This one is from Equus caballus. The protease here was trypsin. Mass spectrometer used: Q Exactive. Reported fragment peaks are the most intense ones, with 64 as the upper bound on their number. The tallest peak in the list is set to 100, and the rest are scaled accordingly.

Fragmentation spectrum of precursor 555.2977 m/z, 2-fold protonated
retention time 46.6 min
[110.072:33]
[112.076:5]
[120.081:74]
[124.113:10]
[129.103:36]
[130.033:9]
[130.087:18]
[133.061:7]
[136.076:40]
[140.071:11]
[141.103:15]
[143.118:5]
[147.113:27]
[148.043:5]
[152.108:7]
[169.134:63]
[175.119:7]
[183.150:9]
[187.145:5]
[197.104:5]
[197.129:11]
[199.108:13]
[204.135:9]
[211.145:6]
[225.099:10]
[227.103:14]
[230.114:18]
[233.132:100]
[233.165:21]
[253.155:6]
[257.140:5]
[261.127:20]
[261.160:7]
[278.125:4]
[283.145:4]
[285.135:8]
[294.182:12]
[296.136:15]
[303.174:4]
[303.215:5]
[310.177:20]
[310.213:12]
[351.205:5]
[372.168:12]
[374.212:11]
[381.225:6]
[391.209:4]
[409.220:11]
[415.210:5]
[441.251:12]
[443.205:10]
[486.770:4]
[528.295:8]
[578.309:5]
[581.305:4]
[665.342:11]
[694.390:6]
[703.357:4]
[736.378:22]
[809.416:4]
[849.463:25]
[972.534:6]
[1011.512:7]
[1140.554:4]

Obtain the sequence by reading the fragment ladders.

The 2+ precursor ion, m/z 555.2977, has neutral mass 1108.581 Da.

y series | from C-terminus | start H2O + H+ (19.018):
y1 147.113: +128.095 = K
y2 294.182: +147.069 = F
y3 441.251: +147.069 = F
y4 578.309: +137.058 = H
y5 665.342: +87.033 = S
y6 736.378: +71.036 = A
y7 849.463: +113.085 = L/I
What is left from the last y ion to MH+: 260.13 = perhaps L/I + M(+15.99), or P + Y (order unknown)

Series: b; read from: N-terminus; start: a proton (1.007):
b2 261.127: +260.120 = perhaps L/I + M(+15.99), or P + Y (order unknown)
b3 374.212: +113.085 = L/I

What the steps support is [260.120 Da]LASHFFK; they leave the rest open. Each L may be isoleucine.

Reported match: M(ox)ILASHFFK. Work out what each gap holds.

Gap 260.120 -> M(ox)I (260.119)
The peptide's calculated mass is 1108.574 Da.

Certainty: 99%
Peak assignments: 233.132 = a2, 120.081 = immonium F, 129.103 = y1-H2O, 110.072 = immonium H, 147.113 = y1, 849.463 = y7, 736.378 = y6, 261.127 = b2, 130.087 = y1-NH3, 296.136 = int. ASH, 294.182 = y2, 441.251 = y3, 372.168 = int. SHF, 310.213 = b3-CH4SO, 197.129 = b2-CH4SO, 665.342 = y5, 374.212 = b3, 409.220 = int. LASH, 225.099 = int. SH, 443.205 = int. ASHF, 285.135 = int. HF, 578.309 = y4, 197.104 = int. SH-CO, 257.140 = int. HF-CO, 278.125 = int. ASH-H2O
Probably co-isolated: IFYPETTDIYDRK [z=3] - 261.160 = b2, 303.215 = y2, 581.305 = y4, 694.390 = y5, 809.416 = y6, 1011.512 = y8, 1140.554 = y9